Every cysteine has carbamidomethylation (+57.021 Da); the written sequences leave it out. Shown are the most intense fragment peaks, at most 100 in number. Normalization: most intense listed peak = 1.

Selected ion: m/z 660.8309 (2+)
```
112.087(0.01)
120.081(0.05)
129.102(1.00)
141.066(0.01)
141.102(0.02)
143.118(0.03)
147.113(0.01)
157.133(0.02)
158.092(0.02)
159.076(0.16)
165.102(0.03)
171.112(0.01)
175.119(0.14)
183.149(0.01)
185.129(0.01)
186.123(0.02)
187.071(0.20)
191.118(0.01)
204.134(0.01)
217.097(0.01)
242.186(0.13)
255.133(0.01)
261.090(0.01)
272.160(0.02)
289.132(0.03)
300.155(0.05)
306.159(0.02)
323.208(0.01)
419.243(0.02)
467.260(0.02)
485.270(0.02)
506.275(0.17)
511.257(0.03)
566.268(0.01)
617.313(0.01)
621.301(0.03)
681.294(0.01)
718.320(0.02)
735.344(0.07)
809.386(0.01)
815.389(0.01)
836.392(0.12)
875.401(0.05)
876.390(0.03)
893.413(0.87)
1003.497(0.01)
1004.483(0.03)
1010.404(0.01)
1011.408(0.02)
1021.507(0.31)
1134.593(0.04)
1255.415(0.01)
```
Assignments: 112.087 is imm(R-17) | 157.133 is AL-28 internal | 158.092 is y1-17 | 159.076 is a2 | 175.119 is y1 | 185.129 is AL internal | 186.123 is KG internal | 187.071 is b2 | 242.186 is LK internal | 272.160 is a3 | 289.132 is y2-17 | 300.155 is b3 | 306.159 is y2 | 419.243 is y3 | 467.260 is b5-18 | 485.270 is b5 | 506.275 is y4 | 511.257 is y9^2+ | 621.301 is y5 | 718.320 is y6-17 | 735.344 is y6 | 815.389 is b8 | 836.392 is y7 | 875.401 is y8-18 | 876.390 is y8-17 | 893.413 is y8 | 1003.497 is y9-18 | 1004.483 is y9-17 | 1021.507 is y9 | 1134.593 is y10
Assignment: DALKGTNDSLMR
Certainty: 99%
Mods: none; Molecular formula: C53H93N17O20S; Explained intensity: 67%; Cleavages seen: 10 of 11; Source protein: Desmin (DES, P17661); Protein's organism: Homo sapiens

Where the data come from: Origin (species): Homo sapiens. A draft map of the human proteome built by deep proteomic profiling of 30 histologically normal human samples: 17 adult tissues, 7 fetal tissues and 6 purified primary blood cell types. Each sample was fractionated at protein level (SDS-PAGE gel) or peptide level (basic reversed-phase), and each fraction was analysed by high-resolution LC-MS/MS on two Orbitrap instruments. Experimental condition: clinical group: histologically normal; time: adult; material: rectum; extract: basic reversed-phase peptide fractionation; method: basic reversed-phase fractionation, LTQ Orbitrap Elite; fraction: 22. Peptide fragmentation: HCD.